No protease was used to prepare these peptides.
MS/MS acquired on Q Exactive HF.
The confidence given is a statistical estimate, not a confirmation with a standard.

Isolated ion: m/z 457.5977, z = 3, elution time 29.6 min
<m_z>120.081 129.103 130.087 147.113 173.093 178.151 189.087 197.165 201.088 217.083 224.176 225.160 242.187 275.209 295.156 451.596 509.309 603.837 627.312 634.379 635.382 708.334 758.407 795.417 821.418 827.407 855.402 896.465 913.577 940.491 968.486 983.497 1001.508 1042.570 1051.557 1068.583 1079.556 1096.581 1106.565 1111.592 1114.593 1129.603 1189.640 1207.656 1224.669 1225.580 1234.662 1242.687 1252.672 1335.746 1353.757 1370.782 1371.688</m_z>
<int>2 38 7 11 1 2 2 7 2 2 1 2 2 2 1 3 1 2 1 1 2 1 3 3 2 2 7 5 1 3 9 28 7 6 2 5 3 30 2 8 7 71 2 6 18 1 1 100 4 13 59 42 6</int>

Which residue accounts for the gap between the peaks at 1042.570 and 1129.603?
Difference 87.033, in line with serine (S) (residue mass 87.032).

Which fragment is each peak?
| m/z | ion |
|---|---|
| 120.081 | imm F |
| 129.103 | y(1)-H2O+ |
| 130.087 | y(1)-NH3+ |
| 147.113 | y(1)+ |
| 189.087 | ST internal |
| 217.083 | ES internal |
| 224.176 | b(2)-H2O+ |
| 225.160 | b(2)-NH3+ |
| 242.187 | b(2)+ |
| 275.209 | y(2)+ |
| 451.596 | precursor-H2O+++ |
| 509.309 | y(4)+ |
| 603.837 | b(10)-H2O++ |
| 1042.570 | y(8)+ |
| 1068.583 | a(9)+ |
| 1079.556 | b(9)-NH3+ |
| 1096.581 | b(9)+ |
| 1111.592 | y(9)-H2O+ |
| 1129.603 | y(9)+ |
| 1207.656 | b(10)-NH3+ |
| 1224.669 | b(10)+ |
| 1242.687 | y(10)+ |
| 1370.782 | precursor+ |

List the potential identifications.
KLSTFRESFKK (0.99)

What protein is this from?
Nuclear autoantigen Sp-100 (SP100, P23497), residues 387 to 397.

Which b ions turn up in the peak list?
b2, b9 and b10.

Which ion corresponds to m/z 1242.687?
You are looking at y(10)+ at m/z 1242.687, which corresponds to the last 10 residues (LSTFRESFKK), charge 1+.